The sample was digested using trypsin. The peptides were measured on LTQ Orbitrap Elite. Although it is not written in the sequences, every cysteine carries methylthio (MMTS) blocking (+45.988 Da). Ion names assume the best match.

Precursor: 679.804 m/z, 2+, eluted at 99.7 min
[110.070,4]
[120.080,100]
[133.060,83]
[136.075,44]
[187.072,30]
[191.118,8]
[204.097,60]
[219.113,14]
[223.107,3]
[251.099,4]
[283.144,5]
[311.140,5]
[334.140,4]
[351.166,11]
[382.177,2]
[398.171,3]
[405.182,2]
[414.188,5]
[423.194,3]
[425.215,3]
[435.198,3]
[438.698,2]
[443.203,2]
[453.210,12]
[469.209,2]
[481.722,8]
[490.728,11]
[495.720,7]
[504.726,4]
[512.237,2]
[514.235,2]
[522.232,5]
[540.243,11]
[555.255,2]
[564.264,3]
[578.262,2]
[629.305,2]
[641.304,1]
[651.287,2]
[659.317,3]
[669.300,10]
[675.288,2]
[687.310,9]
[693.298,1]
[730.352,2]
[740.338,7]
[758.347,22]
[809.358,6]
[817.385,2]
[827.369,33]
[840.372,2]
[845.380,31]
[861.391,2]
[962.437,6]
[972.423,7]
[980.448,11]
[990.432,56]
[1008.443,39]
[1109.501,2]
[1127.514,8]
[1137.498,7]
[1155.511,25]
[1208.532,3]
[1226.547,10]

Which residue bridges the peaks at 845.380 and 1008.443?
With a residue mass of 163.063, tyrosine (Y) matches the gap of 163.063.

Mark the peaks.
133.060 (y1); 204.097 (y2); 351.166 (y3); 514.235 (y4); 522.232 (y9(2+)); 453.210 (b4); 540.243 (b5); 687.310 (b6); 758.347 (b7); 845.380 (b8); 423.194 (b8(2+)); 1008.443 (b9); 504.726 (b9(2+)); 1155.511 (b10); 578.262 (b10(2+)); 1226.547 (b11); 187.072 (y2-17); 334.140 (y3-17); 435.198 (b4-18); 669.300 (b6-18); 740.338 (b7-18); 827.369 (b8-18); 414.188 (b8-18(2+)); 990.432 (b9-18); 495.720 (b9-18(2+)); 1137.498 (b10-18); 1208.532 (b11-18); 425.215 (a4); 659.317 (a6); 730.352 (a7); 817.385 (a8); 980.448 (a9); 1127.514 (a10); 191.118 (int. FA-28); 219.113 (int. FA); 283.144 (int. YF-28); 311.140 (int. YF); 382.177 (int. YFA); 398.171 (int. SYF); 443.203 (int. HSFA); 469.209 (int. FASY); 110.070 (H immonium); 120.080 (F immonium); 136.075 (Y immonium)

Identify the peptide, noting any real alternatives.
ESVHSFASYFAN
Estimated probability: 99%

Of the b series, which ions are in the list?
b4, b5, b6, b7, b8, b9, b10 and b11.

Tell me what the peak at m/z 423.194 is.
The signal at m/z 423.194 corresponds to b8(2+), namely the first 8 residues (ESVHSFAS), charge 2+.

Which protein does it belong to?
Carboxylic ester hydrolase (ACE-1, F6LW93), residues 391 to 402.

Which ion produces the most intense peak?
mz=120.080; ion=F immonium; description=the immonium ion of phenylalanine